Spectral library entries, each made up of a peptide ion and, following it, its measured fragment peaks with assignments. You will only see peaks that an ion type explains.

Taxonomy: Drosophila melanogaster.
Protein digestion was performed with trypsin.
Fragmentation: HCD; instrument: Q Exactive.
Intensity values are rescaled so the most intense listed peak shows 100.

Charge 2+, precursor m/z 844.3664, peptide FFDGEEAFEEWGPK
120.081(100) = immonium F
267.148(36) = a2
301.186(17) = y3
487.265(17) = y4
159.091(16) = immonium W
963.454(12) = y8
892.416(11) = y7
1393.588(11) = y12
1092.497(10) = y9
129.102(10) = y1-H2O
616.307(8) = y5
244.164(8) = y2
1278.558(7) = y11
745.350(7) = y6
295.143(7) = b2
147.112(6) = y1
302.097(5) = internal-DGE
187.071(5) = internal-GE
410.169(5) = b3
102.055(5) = immonium E
277.118(4) = internal-FE
320.123(4) = internal-FDG
263.101(4) = internal-FD
1221.540(4) = y10
130.086(3) = y1-NH3
226.153(3) = y2-H2O
201.086(3) = internal-EA
406.159(3) = internal-FEE
449.166(3) = internal-FDGE
173.055(3) = internal-DG
173.091(2) = internal-EA-CO
155.081(2) = internal-GP
159.076(2) = internal-GE-CO
431.141(2) = internal-DGEE
284.087(2) = internal-DGE-H2O
1074.489(2) = y9-H2O
183.076(2) = internal-EA-H2O
235.108(2) = internal-FD-CO
373.150(2) = internal-EWG
259.092(2) = internal-EE
241.081(2) = internal-EE-H2O
127.086(2) = internal-GP-CO
477.197(2) = internal-EEAF
249.123(2) = internal-FE-CO
598.296(2) = y5-H2O
Confidence in the match: firm, 99%

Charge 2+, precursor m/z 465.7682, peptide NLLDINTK
200.140(100) = a2
703.401(42) = y6
590.315(29) = y5
129.103(27) = y1-H2O
228.135(22) = b2
475.289(20) = y4
362.204(20) = y3
147.113(19) = y1
248.161(16) = y2
130.087(9) = y1-NH3
345.177(9) = y3-NH3
230.150(6) = y2-H2O
343.161(5) = internal-DIN
341.221(5) = b3
685.395(4) = y6-H2O
444.208(4) = internal-DINT
344.195(4) = y3-H2O
342.204(3) = internal-LLD
Confidence in the match: firm, 99%